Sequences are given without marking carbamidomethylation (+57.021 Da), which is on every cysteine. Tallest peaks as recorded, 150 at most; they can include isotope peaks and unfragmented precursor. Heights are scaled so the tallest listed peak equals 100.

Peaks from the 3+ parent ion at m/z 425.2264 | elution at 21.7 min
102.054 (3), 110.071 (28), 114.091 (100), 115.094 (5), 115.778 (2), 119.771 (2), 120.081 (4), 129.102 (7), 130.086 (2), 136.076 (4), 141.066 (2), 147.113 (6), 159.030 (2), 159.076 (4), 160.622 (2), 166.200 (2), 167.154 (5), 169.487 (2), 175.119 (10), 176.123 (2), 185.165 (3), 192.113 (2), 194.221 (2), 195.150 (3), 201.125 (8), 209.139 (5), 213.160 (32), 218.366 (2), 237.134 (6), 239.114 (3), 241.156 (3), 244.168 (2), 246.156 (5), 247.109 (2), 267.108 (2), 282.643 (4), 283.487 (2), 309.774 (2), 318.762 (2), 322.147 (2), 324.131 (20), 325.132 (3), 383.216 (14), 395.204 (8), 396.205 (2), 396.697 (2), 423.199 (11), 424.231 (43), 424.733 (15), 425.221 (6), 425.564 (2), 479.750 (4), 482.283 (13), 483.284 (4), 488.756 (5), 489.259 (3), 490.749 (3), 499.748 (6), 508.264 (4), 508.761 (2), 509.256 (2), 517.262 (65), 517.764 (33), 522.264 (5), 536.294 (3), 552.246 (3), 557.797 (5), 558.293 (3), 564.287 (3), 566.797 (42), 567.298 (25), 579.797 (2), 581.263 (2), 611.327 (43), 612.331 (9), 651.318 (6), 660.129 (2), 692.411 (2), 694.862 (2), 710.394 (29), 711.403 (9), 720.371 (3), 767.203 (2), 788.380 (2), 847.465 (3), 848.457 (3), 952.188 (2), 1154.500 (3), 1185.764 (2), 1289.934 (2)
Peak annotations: y1+ = 175.119, y2+ = 246.156, y3+ = 383.216, y3++ = 192.113, y4+ = 482.283, y5+ = 611.327, y6+ = 710.394, y7+ = 847.465, y8++ = 488.756, y9++ = 517.262, y10++ = 566.797, b2+ = 241.156, b5+ = 564.287, b5++ = 282.643, b7++ = 396.697, y8-H2O++ = 479.750, y9-H2O++ = 508.264, y10-H2O++ = 557.797, a1+ = 114.091, a2+ = 213.160, internal HV-CO = 209.139, internal HV = 237.134, internal EH-CO = 239.114, internal EH = 267.108, internal GEH = 324.131, internal VGEH = 423.199, imm. E = 102.054, imm. H = 110.071, a1+ isotope = 115.094, y1+ isotope = 176.123, internal GEH isotope = 325.132, y4+ isotope = 483.284, y8++ isotope = 489.259, y9++ isotope = 517.764, y10-H2O++ isotope = 558.293, y10++ isotope = 567.298, y5+ isotope = 612.331, y6+ isotope = 711.403
Top hit: (+42.01)-VVGEHVEVHAR - 0.99
PTMs: acetylation on the N-terminus
Molecular formula: C55H88N18O17
Monoisotopic mass: 1272.6575 Da
Intensity explained: 73%
Taxon: Homo sapiens

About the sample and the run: Species: Homo sapiens. The protein sample was treated with trypsin for digestion. The spectra were recorded with HCD fragmentation.